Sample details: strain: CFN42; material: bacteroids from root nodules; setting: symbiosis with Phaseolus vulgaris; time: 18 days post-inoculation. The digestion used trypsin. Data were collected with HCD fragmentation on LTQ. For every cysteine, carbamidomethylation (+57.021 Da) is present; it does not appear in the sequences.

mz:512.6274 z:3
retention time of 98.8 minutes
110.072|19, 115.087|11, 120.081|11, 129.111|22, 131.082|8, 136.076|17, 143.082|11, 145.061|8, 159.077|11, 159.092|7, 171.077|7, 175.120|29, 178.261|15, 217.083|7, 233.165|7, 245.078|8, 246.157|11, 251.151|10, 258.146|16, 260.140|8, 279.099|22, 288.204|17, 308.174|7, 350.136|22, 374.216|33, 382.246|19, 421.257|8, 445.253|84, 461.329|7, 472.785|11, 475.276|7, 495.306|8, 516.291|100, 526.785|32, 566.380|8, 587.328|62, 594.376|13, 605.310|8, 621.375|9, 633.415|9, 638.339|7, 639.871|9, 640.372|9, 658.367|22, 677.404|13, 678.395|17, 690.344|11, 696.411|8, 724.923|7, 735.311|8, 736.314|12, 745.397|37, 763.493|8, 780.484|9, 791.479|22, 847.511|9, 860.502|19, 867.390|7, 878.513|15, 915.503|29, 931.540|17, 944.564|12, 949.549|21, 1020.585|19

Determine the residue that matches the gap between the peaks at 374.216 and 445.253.
It works out to 71.037, which fits alanine (A) (residue mass 71.037).

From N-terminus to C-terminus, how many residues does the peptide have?
Residues: 16.

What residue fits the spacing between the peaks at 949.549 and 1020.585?
Observed 71.036, residue mass 71.037, matched to alanine (A).

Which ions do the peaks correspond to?
y5 516.291 | y4 445.253 | y6 587.328 | y8 745.397 | y3 374.216 | y11^2 526.785 | y10 915.503 | y1 175.120 | b8 791.479 | y7 658.367 | b10 949.549 | immonium H 110.072 | b9-18 860.502 | b11 1020.585 | b10-18 931.540 | b7 678.395 | b3 258.146 | b9 878.513 | internal-AA 143.082 | y2 246.157 | internal-AA-28 115.087 | internal-SA 159.077 | internal-LH 251.151 | b6 621.375 | y13^2 13C 640.372 | y13^2 639.871 | b2 145.061 | internal-SA-28 131.082 | y14^2 696.411 | internal-LLHG 421.257 | internal-LHG 308.174 | y15^2 724.923 | b10^2 475.276

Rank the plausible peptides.
SGLLLHGISAAAAQAR, very strong

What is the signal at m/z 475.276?
Assignment for m/z 475.276: b10^2, i.e. the first 10 residues (SGLLLHGISA), charge 2+.

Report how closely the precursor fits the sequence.
Compared with the calculated m/z (512.6266), the error amounts to +1.6 ppm.